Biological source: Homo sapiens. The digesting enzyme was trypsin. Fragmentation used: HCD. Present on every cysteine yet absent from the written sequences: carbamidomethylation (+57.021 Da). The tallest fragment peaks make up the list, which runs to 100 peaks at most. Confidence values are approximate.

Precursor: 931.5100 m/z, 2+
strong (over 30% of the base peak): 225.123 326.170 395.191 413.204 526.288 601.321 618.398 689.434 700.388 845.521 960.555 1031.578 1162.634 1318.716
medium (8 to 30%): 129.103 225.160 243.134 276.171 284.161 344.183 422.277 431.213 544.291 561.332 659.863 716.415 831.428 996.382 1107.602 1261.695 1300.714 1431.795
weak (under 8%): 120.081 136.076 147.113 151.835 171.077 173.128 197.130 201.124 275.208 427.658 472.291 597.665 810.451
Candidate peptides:
- (+42.01)-TVTSLGVMADGVAPVFKK - very high
Modified residues: acetylation on the N-terminus | Precursor mass error: +1.9 ppm | Share of listed intensity explained: 86% | Bonds covered: 14 of 17 | Protein's organism: Homo sapiens | Observed mass: 1861.005 Da
Marked peaks:
120.081 imm. F
129.103 y1-H2O+
147.113 y1+
173.128 int. VT-CO
197.130 int. PV
201.124 int. VT
225.123 b2-H2O+
243.134 b2+
275.208 y2+
276.171 int. FK
326.170 b3-H2O+
344.183 b3+
413.204 b4-H2O+
422.277 y3+
431.213 b4+
472.291 int. PVFK
526.288 b5-H2O+
544.291 b5+
601.321 b6+
618.398 y5+
659.863 y13++
689.434 y6+
700.388 b7+
716.415 y14++
810.451 y16++
831.428 b8+
845.521 y8+
960.555 y9+
1031.578 y10+
1162.634 y11+
1261.695 y12+
1300.714 y13-H2O+
1318.716 y13+
1431.795 y14+